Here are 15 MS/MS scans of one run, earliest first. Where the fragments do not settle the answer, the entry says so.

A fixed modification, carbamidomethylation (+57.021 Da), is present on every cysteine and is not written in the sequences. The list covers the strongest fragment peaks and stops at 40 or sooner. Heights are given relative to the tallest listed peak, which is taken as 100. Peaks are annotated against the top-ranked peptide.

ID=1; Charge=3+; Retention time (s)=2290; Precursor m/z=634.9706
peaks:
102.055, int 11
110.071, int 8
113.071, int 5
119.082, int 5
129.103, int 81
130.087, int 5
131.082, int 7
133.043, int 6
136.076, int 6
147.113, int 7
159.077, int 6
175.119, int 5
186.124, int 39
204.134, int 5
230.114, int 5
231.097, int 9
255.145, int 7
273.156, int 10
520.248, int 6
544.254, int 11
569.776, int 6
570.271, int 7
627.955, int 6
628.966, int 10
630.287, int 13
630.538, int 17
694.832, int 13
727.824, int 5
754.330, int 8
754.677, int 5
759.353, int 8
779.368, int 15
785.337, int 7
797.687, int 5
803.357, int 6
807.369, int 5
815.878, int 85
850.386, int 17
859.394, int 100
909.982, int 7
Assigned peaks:
ion	m/z
y1	175.12
y11++	694.83
y12++	759.35
y13++	815.88
y13+++	544.25
y14++	859.39
b2	186.12
b3	273.16
y13-NH3++	807.37
y14-H2O++	850.39
b3-H2O	255.15
prec-H2O+++	628.97
imm. E	102.06
Match: GKSP[Oxidation]EGVEWEQEEARR [tentative]

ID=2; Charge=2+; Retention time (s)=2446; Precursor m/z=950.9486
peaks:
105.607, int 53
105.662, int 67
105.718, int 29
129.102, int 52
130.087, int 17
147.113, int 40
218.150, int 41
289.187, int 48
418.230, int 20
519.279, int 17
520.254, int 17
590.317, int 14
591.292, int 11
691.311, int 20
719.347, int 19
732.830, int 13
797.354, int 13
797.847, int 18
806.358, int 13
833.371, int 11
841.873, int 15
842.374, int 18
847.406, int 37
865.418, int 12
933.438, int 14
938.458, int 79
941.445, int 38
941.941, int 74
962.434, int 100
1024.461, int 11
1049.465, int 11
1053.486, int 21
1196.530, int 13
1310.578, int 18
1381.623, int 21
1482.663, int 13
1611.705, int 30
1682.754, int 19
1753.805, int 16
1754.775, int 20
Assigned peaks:
ion	m/z
y1	147.11
y2	218.15
y3	289.19
y4	418.23
y5	519.28
y6	590.32
y9	938.46
y10	1053.49
b4	520.25
b5	591.29
b6	719.35
b7	847.41
b8	962.43
b9	1049.47
b10	1196.53
b11	1310.58
b12	1381.62
b12++	691.31
b13	1482.66
b14	1611.71
b14++	806.36
b15	1682.75
b15++	841.87
y1-H2O	129.10
y1-NH3	130.09
b13-H2O++	732.83
b14-H2O++	797.35
b14-NH3++	797.85
prec-H2O++	941.45
prec-NH3++	941.94
b15++ 13C	842.37
Match: YRAEAQQN[Deamidated]SFNATEAAK selected as M+1 [good]

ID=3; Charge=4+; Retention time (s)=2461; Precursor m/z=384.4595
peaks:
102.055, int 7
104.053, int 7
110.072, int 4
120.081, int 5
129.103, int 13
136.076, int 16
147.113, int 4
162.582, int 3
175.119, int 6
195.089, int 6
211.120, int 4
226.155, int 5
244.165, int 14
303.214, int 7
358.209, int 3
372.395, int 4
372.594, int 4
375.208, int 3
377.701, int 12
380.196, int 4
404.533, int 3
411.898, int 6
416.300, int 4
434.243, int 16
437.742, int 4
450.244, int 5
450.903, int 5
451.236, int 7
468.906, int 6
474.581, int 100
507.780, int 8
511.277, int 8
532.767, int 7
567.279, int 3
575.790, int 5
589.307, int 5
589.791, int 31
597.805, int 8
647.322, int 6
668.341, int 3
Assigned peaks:
ion	m/z
y1	147.11
y2	244.17
y3	358.21
y5	668.34
y10++	597.81
y11+++	450.90
y12+++	474.58
b8++	434.24
b9++	507.78
b10++	589.31
y1-H2O	129.10
y2-H2O	226.16
imm. F	120.08
imm. Y	136.08
y11+++ 13C	451.24
Match: IARPSRADFYNPK [firm]

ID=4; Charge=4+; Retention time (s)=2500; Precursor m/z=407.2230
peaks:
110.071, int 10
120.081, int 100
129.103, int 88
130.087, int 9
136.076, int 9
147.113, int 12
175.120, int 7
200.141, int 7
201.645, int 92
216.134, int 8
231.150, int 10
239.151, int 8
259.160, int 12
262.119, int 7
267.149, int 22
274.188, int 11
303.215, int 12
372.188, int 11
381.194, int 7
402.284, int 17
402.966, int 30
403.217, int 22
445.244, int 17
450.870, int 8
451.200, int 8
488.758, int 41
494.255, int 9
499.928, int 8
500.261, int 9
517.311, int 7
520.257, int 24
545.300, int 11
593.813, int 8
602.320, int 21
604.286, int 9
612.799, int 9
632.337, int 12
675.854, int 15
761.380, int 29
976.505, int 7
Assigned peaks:
ion	m/z
y1	147.11
y2	303.22
y3	402.28
y3++	201.65
y4	517.31
y4++	259.16
y5	632.34
y6	761.38
y6++	381.19
y7++	445.24
y8	976.51
y8++	488.76
y12+++	499.93
b10++	612.80
y1-H2O	129.10
y1-NH3	130.09
y6-H2O++	372.19
b10-NH3++	604.29
prec-NH3++++	402.97
internal SK	216.13
internal FN	262.12
imm. F	120.08
prec-NH3++++ 13C	403.22
y12+++ 13C	500.26
Match: KLFNFSKEDDVRK [fair]

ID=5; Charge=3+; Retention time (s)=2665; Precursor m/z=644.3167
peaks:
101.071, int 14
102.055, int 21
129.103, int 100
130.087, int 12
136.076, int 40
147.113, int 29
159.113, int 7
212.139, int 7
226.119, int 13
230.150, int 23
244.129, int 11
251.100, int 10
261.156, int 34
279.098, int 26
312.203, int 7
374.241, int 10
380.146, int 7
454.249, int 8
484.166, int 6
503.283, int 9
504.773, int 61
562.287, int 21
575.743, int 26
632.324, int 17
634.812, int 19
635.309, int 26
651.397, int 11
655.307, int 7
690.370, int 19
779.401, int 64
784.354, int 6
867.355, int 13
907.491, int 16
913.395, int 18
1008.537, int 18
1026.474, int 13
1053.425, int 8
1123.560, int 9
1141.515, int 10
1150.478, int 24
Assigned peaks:
ion	m/z
y7	867.36
y9	1053.43
y10	1150.48
y10++	575.74
b6	651.40
imm. Q	101.07
imm. E	102.06
Match: VQRGPLQPGESDNDNFR selected as M+2 [good]

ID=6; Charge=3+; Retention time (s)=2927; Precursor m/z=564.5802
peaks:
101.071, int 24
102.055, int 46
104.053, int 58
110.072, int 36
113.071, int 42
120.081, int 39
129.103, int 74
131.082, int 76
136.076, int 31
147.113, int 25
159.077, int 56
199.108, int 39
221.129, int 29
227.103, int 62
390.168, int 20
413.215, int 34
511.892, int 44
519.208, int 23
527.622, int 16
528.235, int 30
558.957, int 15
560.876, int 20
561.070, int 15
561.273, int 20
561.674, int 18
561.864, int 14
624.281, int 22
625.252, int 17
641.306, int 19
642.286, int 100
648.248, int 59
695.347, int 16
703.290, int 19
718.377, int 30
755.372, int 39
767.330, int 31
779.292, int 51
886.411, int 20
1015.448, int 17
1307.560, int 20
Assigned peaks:
ion	m/z
y1	147.11
y3	413.22
y5	642.29
y6	755.37
y7	886.41
y8	1015.45
y10	1307.56
y12++	767.33
y12+++	511.89
b2	159.08
y1-H2O	129.10
y5-H2O	624.28
a2	131.08
internal TP	199.11
internal PE	227.10
internal PEY	390.17
internal PEYE	519.21
internal PEYEE	648.25
internal PEYEEM	779.29
imm. E	102.06
imm. M	104.05
imm. H	110.07
imm. Y	136.08
Match: GTPEYEEMINN[Deamidated]HEK [good]; GTPEYEEMIN[Deamidated]NHEK [speculative]
Too few site-determining ions to place the modification firmly.

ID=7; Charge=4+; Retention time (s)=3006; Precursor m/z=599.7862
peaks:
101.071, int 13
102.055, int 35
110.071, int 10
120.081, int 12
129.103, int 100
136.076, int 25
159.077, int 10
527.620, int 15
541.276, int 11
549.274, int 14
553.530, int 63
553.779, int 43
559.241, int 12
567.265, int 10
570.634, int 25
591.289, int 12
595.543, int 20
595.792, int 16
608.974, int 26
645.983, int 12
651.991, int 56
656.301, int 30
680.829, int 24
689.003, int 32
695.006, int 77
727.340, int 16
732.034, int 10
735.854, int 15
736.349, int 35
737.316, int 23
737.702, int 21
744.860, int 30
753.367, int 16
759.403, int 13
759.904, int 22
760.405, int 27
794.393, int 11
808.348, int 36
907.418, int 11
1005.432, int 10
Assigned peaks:
ion	m/z
y5	541.28
y6	656.30
y7	727.34
y9	1005.43
y10++	567.27
y12++	680.83
y13++	744.86
y14++	794.39
b7	737.32
b8	808.35
b9	907.42
b14++	753.37
y1-H2O	129.10
y13-H2O++	735.85
y13-NH3++	736.35
imm. Q	101.07
imm. H	110.07
imm. Y	136.08
Match: SKDYAGDAVQNIKDYAN[Deamidated]DAAHK selected as M+1 [good]

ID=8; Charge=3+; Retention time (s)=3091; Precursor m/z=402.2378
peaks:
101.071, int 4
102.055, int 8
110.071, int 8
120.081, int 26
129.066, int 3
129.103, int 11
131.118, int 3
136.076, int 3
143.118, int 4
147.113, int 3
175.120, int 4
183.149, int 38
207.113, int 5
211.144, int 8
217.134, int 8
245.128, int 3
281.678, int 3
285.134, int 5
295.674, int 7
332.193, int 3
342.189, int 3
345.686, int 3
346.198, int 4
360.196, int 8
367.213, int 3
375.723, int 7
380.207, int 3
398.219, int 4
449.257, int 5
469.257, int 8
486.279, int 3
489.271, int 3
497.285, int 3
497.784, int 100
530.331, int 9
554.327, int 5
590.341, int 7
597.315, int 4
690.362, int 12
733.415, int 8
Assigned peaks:
ion	m/z
y1	175.12
y4	497.29
y6++	375.72
y7++	449.26
y8++	497.78
y8+++	332.19
y9++	554.33
b2	211.14
y6-NH3	733.42
y6-NH3++	367.21
y8-NH3++	489.27
b6-NH3++	346.20
a2	183.15
internal PF-CO	217.13
internal PF	245.13
imm. Q	101.07
imm. F	120.08
Match: PIPFPRPQPR [firm]

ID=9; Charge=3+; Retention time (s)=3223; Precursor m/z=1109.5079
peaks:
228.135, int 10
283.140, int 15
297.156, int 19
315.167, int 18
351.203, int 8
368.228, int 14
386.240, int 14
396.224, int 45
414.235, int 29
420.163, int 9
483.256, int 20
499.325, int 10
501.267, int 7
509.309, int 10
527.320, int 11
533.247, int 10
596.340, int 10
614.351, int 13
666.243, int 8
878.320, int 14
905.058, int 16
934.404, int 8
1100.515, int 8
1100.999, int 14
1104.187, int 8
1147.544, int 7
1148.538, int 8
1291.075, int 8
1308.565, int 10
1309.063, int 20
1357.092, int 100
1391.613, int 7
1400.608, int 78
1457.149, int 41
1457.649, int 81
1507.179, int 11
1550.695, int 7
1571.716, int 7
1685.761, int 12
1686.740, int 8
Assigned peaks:
ion	m/z
y5	666.24
y7	878.32
y21++	1308.57
y22++	1357.09
y23++	1400.61
y24++	1457.15
b3	228.14
b4	315.17
b5	414.24
b6	527.32
b7	614.35
y23-H2O++	1391.61
b4-H2O	297.16
b5-H2O	396.22
b6-H2O	509.31
b7-H2O	596.34
a5	386.24
a6	499.33
y21++ 13C	1309.06
y24++ 13C	1457.65
Match: GGLSVISPPTEEQQQRPEEEEKPDCDEKD [good]

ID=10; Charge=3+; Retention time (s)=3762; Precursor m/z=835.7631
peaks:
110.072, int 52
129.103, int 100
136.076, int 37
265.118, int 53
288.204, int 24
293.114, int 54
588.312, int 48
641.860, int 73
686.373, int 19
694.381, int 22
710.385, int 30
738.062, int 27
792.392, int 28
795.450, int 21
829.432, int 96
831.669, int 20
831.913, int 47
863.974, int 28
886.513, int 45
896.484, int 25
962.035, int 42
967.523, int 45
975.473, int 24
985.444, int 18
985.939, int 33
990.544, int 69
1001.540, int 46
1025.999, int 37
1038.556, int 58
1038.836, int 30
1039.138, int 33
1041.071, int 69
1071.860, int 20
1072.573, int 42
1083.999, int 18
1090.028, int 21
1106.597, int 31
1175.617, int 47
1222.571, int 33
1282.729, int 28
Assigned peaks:
ion	m/z
y2	288.20
y9	886.51
y10	1001.54
y11	1072.57
y13++	641.86
y14++	710.39
y16++	795.45
y17++	863.97
y19++	962.04
y20++	990.54
y21++	1041.07
y21+++	694.38
y22++	1106.60
y22+++	738.06
b2	293.11
b11	1222.57
a2	265.12
prec-H2O+++	829.43
imm. H	110.07
imm. Y	136.08
Match: EYMTGPVHGIHPLAN[Deamidated]GGGKGLELR selected as M+1 [tentative]

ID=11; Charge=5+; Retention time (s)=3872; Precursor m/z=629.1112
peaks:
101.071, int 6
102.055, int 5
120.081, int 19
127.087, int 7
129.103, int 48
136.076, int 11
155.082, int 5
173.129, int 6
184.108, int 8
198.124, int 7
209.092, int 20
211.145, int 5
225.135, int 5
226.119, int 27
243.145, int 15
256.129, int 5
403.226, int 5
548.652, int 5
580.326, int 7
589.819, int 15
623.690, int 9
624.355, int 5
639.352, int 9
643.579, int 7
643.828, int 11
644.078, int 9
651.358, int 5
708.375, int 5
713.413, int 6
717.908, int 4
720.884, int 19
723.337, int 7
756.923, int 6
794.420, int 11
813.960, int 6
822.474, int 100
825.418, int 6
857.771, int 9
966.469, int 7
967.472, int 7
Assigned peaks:
ion	m/z
y10++	589.82
y11++	639.35
y12++	720.88
y13++	794.42
y21+++	825.42
y22+++	857.77
b2	155.08
b3	256.13
y1-H2O	129.10
a2	127.09
imm. Q	101.07
imm. E	102.06
imm. F	120.08
imm. Y	136.08
Match: GPTVTDPN[Deamidated]TEKQGEVFYVPRDENLGHLK [tentative]; GPTVTDPNTEKQGEVFYVPRDENLGHLK selected as M+1 [speculative]; GPTVTDPNTEKQ[Deamidated]GEVFYVPRDENLGHLK [speculative]

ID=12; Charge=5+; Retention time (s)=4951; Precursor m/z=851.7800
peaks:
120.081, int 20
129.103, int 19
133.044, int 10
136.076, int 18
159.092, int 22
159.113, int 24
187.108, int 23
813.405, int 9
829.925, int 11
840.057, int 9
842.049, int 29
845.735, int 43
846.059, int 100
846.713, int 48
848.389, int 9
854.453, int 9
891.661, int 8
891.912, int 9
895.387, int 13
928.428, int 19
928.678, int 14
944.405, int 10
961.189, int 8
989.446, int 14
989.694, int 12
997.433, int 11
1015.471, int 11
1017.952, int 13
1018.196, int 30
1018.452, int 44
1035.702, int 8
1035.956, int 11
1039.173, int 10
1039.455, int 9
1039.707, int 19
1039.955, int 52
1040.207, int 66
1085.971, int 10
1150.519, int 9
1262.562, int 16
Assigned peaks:
ion	m/z
y9	997.43
y17++	928.43
y20++	1085.97
y23++	1262.56
y23+++	842.05
y24+++	895.39
y25+++	944.41
b2	187.11
y11-NH3	1150.52
a2	159.11
prec-NH3^5	848.39
imm. F	120.08
imm. C(cam)	133.04
imm. Y	136.08
Match: VSDDEFNNYKLVFCPQQAEDDKCGDIGISIDHDDGT[Dehydrated]R [speculative]; VSDDEFNNYKLVFCPQQAEDDKCGDIGIS[Dehydrated]IDHDDGTR [speculative]; VSDDEFNNYKLVFCPQQAEDDKCGDIGISID[Dehydrated]HDDGTR [speculative]; VSDDEFNNYKLVFCPQQAEDDKCGDIGISIDHD[Dehydrated]DGTR [speculative]
Too few site-determining ions to place the modification firmly.

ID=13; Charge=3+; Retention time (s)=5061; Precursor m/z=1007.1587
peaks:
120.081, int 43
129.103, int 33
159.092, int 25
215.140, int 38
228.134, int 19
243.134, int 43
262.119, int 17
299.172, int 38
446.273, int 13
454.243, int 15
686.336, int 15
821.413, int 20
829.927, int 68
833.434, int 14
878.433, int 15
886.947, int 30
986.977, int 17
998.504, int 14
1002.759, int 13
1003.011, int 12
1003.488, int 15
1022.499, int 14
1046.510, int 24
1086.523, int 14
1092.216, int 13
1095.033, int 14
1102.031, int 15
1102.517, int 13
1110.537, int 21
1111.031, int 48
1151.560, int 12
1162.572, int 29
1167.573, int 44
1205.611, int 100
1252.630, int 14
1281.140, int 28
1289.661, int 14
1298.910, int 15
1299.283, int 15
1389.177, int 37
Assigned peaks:
ion	m/z
y4	446.27
y8	833.43
y11	1205.61
y15++	829.93
y16++	886.95
y18++	1046.51
y19++	1111.03
y20++	1167.57
y22++	1252.63
y23++	1281.14
y25++	1389.18
b2	243.13
b7	686.34
y15-NH3++	821.41
y16-NH3++	878.43
y17-H2O++	986.98
y19-H2O++	1102.03
y19-NH3++	1102.52
a2	215.14
internal GGL	228.13
internal AGVA	299.17
internal PNNK	454.24
imm. F	120.08
imm. W	159.09
Match: IESEGGLIETW[Dioxidation]NPNNKPFQCAGVALSR [tentative]

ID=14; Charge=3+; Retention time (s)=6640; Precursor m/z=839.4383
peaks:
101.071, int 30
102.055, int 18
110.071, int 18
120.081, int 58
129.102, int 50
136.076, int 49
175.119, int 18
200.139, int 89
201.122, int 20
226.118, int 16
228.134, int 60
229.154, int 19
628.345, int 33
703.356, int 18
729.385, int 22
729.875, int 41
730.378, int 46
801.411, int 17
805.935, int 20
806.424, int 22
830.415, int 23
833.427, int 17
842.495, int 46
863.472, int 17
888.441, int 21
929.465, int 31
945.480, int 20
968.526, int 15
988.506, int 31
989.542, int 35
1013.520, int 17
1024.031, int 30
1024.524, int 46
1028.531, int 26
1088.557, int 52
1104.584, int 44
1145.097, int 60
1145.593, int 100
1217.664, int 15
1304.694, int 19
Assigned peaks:
ion	m/z
y1	175.12
y6	628.35
y7	729.39
y9	929.47
y10	1028.53
y16++	888.44
b10	968.53
prec-H2O+++	833.43
imm. Q	101.07
imm. E	102.06
imm. Y	136.08
Match: IITEAVGGQVVEQ[Deamidated]YVEATPVEAGR [tentative]; IITEAVGGQVVEQYVEATPVEAGR selected as M+1 [speculative]; NILEASYDTKFEEINKVLFSR [speculative]

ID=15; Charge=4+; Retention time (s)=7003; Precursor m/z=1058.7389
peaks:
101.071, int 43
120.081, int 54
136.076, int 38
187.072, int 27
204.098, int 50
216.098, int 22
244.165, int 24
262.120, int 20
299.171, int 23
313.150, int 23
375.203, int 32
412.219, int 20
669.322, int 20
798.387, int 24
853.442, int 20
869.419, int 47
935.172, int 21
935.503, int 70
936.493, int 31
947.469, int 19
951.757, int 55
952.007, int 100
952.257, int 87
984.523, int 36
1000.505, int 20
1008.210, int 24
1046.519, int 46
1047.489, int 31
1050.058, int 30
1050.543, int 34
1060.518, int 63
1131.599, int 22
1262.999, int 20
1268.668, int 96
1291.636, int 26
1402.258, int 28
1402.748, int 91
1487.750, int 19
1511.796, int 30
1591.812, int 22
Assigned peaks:
ion	m/z
y2	204.10
b3	299.17
b7	798.39
b8	869.42
y2-NH3	187.07
imm. Q	101.07
imm. F	120.08
imm. Y	136.08
Match: VAQPCEIAPCYLFLATCQDSSYFTGQVLHPN[Deamidated]GGM[Oxidation]VVNA [tentative]

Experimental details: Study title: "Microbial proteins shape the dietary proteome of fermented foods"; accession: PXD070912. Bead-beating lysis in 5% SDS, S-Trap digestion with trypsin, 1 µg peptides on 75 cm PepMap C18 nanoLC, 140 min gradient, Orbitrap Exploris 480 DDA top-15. Conditions of this sample: material: tempeh; extract: SDS lysate, S-Trap tryptic peptides. Peptides were generated by digestion with trypsin. Instrument used: Orbitrap Exploris 480. Fragmentation used: HCD.